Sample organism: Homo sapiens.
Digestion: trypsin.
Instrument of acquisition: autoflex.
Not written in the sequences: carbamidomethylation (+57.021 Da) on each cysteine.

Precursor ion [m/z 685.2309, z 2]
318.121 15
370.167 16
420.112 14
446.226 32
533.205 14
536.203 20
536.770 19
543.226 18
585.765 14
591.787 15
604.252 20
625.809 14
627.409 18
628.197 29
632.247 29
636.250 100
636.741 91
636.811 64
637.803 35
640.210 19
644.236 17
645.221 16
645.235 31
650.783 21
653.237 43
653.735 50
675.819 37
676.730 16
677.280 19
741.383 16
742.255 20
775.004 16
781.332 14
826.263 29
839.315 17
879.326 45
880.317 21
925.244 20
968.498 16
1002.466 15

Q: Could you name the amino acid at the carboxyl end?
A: Lysine, K.

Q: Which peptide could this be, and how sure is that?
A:
- (ac)-M(ox)DDAHES(ph)PSDK | 0.99

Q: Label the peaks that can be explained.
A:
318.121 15 n/a
370.167 16 n/a
420.112 14 b_3
446.226 32 y_4
533.205 14 y_9^2+
536.203 20 n/a
536.770 19 n/a
543.226 18 n/a
585.765 14 n/a
591.787 15 n/a
604.252 20 n/a
625.809 14 n/a
627.409 18 n/a
628.197 29 b_5
632.247 29 n/a
636.250 100 precursor-H3PO4^2+
636.741 91 n/a
636.811 64 n/a
637.803 35 n/a
640.210 19 n/a
644.236 17 n/a
645.221 16 n/a
645.235 31 n/a
650.783 21 n/a
653.237 43 precursor-CH4SO^2+
653.735 50 precursor-CH4SO^2+ isotope
675.819 37 n/a
676.730 16 precursor-NH3^2+
677.280 19 n/a
741.383 16 n/a
742.255 20 y_6
775.004 16 n/a
781.332 14 y_7-H3PO4
826.263 29 b_7-H3PO4
839.315 17 n/a
879.326 45 y_7
880.317 21 n/a
925.244 20 n/a
968.498 16 n/a
1002.466 15 n/a

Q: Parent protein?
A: Transcription initiation factor TFIID subunit 11 (TAF11, Q15544), residues 1 to 11.

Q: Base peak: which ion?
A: Peak m/z 636.250 -> precursor-H3PO4^2+: the whole peptide after loss of phosphoric acid.